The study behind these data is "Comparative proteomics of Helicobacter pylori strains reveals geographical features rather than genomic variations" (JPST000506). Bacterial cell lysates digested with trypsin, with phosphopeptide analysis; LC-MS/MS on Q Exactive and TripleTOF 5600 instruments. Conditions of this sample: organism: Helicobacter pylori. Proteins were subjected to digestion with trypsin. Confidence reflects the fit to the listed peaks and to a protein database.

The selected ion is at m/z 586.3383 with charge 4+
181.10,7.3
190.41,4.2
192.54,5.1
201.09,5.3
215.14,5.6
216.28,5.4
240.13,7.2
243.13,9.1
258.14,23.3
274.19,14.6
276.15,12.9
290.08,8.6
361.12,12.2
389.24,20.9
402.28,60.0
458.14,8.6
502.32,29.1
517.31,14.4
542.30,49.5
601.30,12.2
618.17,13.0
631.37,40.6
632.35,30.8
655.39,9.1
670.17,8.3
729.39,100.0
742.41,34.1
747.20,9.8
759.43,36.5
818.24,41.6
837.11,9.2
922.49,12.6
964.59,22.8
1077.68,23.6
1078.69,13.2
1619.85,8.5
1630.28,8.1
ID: [Carbamidomethyl]-RLTNIPLVLHGASAIPDDVRK (unlikely)
Annotated peaks: 402.28 y3 | 517.31 y4 | 729.39 y6 | 542.30 b4 | 655.39 b5 | 964.59 b8 | 1077.68 b9 | 215.14 LT internal